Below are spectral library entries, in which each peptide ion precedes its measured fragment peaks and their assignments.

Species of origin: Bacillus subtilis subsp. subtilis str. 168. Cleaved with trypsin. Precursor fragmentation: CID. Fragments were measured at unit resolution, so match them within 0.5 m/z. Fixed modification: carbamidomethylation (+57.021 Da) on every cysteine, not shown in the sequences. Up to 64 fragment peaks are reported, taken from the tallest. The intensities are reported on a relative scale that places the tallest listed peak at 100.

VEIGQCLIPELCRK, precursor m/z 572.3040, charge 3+
201.07|4.79[a2] 229.08|8.53[b2] 342.18|1.61 401.60|4.01 402.35|1.32 441.26|1.34
457.44|1.42 458.24|1.97 458.95|1.49 496.45|17.69[y12³⁺] 497.14|1.15 505.20|1.01
514.46|2.63 515.42|1.54 539.18|1.15 545.86|1.61 554.36|2.06 555.30|1.05
557.69|1.15 560.38|5.92 563.49|3.24 595.01|1.88 659.05|3.60[y10²⁺] 679.10|1.00
679.80|1.10 687.57|39.82[y11²⁺] 688.47|6.21 711.63|2.13 735.83|5.63 736.65|2.97
744.15|100.00[y12²⁺] 744.98|15.05 749.12|3.43 749.97|2.31 750.71|1.35 767.05|4.68
784.82|2.42[b13²⁺] 799.74|2.30 800.51|1.83 802.49|3.12[y6] 803.50|2.94 808.69|8.76[y13²⁺]
809.48|1.39 942.50|1.21
Estimated probability: 99%

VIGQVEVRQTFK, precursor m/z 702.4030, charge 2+
258.11|21.92 286.20|12.35 317.20|11.79 357.24|12.74 369.22|11.70 385.32|9.28
386.37|9.74 387.23|10.24 408.10|9.41 418.32|38.57 425.51|8.43 426.31|43.60
427.32|8.60 443.35|9.09 444.21|15.61 470.38|10.28 487.24|7.05 488.34|20.81
489.40|12.18 490.39|10.89 498.36|6.78 515.32|23.90 517.37|9.12 527.15|7.15
531.37|66.06 533.35|11.57 537.24|8.31 538.33|12.26 547.50|8.64 553.34|9.58
554.32|19.82 555.33|24.65 556.45|11.53 557.35|10.33 571.48|15.95 572.31|74.61
587.65|6.82 596.57|46.00[y10²⁺] 597.56|18.36 604.42|7.71 629.45|37.72[b11²⁺] 630.31|7.10
650.58|7.45 651.40|6.88 652.93|8.61[y11²⁺] 653.68|10.25 657.53|7.13 667.41|17.04
668.46|19.15 677.17|7.62 679.51|8.41[y5] 680.63|8.63 681.61|9.74 685.31|100.00
686.29|44.90 694.10|55.18 695.06|9.35 881.59|6.78[b8] 907.61|15.43[y7] 1006.67|13.96[y8]
1007.75|8.14[y8 M+1] 1191.81|7.23[y10] 1192.75|12.32 1258.86|11.88
Estimated probability: 99%

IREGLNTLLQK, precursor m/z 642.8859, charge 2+
257.11|11.03[y2-H2O] 258.11|20.85 275.15|10.98[y2] 383.43|9.95 388.21|15.76[y3] 426.38|11.11
431.37|10.75 435.40|11.93 440.47|26.32 441.25|10.78 456.20|42.77[b4] 457.29|10.77[b4 M+1]
470.33|11.20 482.65|9.35 497.38|14.56 511.33|12.46 530.67|11.17 532.02|11.98
542.03|14.40 544.24|21.40 569.43|17.14[b5] 575.52|8.92 577.59|9.34 579.81|18.14
580.49|10.16 586.50|8.91[y10²⁺] 589.64|88.48 590.32|18.88 607.41|13.65 608.10|9.94
620.61|16.58 621.41|9.07 624.34|45.14 625.45|37.57 631.05|10.93 633.09|20.78
634.18|84.91[precursor-H2O²⁺] 634.88|23.80 676.54|12.95 683.48|12.52[b6] 704.51|16.75 734.08|15.53
766.56|11.57 777.40|14.89 784.49|32.03[b7] 791.22|13.05 853.62|15.20 854.80|15.32
855.66|13.56 860.55|9.11 869.40|19.69 878.49|15.30 880.51|9.54[b8-NH3] 897.50|70.31[b8]
898.51|31.88[b8 M+1] 982.70|15.88 1010.67|100.00[b9] 1011.67|44.70[b9 M+1] 1015.59|13.59[y9] 1025.51|29.76
1026.53|12.76 1138.64|67.82[b10] 1139.69|37.40[b10 M+1] 1156.69|10.05
Estimated probability: 99%

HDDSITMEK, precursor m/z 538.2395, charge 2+
187.19|9.61 234.11|7.75 240.10|10.27 253.07|27.44[b2] 258.12|17.86[y2-H2O] 259.04|9.60
262.15|7.72 276.21|17.74[y2] 277.18|12.23 310.16|31.01 311.15|42.43[y5²⁺] 312.14|7.57
350.14|10.36[b3-H2O] 352.18|10.63 357.53|7.71 368.09|12.50[b3] 370.58|9.44 407.19|12.45[y3]
413.37|7.58 422.07|9.09 427.32|27.71 431.28|86.13 436.40|21.86 444.62|20.20
445.34|15.43 452.46|16.58 455.34|8.46 464.65|21.22 465.37|8.69 501.10|18.95
502.19|16.85 508.12|23.52[y4] 509.15|7.85[y4 M+1] 515.06|13.83 516.26|63.53 517.34|8.98
519.29|15.12 520.37|17.48 521.38|9.67 529.07|100.00[precursor-H2O²⁺] 529.73|35.82 560.27|23.78
651.28|17.29[b6-H2O] 669.33|19.41[b6] 680.11|25.54 708.32|20.41[y6] 724.45|17.60 740.50|8.24
758.44|11.49 760.46|15.82 770.19|30.25 782.38|11.48[b7-H2O] 800.37|18.97[b7] 823.37|62.26[y7]
824.47|20.15[y7 M+1] 861.38|23.58 862.54|12.55 871.53|10.52 911.46|10.09[b8-H2O] 929.41|36.45[b8]
930.41|13.00[b8 M+1] 938.46|67.92[y8] 939.46|33.06[y8 M+1] 947.51|8.44
Estimated probability: 99%

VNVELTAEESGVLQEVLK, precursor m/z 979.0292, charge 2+
488.32|44.04[y4] 616.42|57.81[y5] 617.42|21.34[y5 M+1] 710.47|17.26[b7-NH3] 727.50|21.17[b7] 729.47|70.46[y6]
730.49|55.52 731.66|20.58 789.50|17.69 828.59|23.27[y7] 829.63|26.46 840.48|17.33
856.46|26.17[b8] 857.47|30.32 885.51|100.00[y8] 886.61|65.77[y8 M+1] 917.27|20.28 921.92|17.96
922.85|32.74 930.52|18.27 936.52|18.54 937.33|17.47 944.42|21.41 953.27|17.41
958.26|17.94 959.17|17.92 961.80|80.91 962.72|28.59 963.87|30.03 965.27|22.62
967.29|39.99 968.35|23.63 1054.71|17.58 1055.76|28.78 1072.60|26.83[b10] 1073.67|32.62
1101.67|58.50[y10] 1102.66|84.81 1129.67|22.46[b11] 1195.85|18.86 1211.63|20.43[b12-NH3] 1212.71|22.17[y11-H2O]
1228.83|50.24 1229.83|71.34 1230.82|53.47 1231.70|82.13 1232.75|21.59 1234.93|49.49
1280.82|19.85 1301.70|35.42[y12] 1302.77|79.54 1341.84|27.59[b13] 1342.84|42.87 1373.97|18.14
1374.85|38.94 1375.81|20.81 1402.79|41.48[y13] 1403.81|66.65 1404.90|22.38 1470.82|38.06
1516.98|23.69 1599.81|21.15 1698.94|30.35 1812.18|24.80
Estimated probability: 99%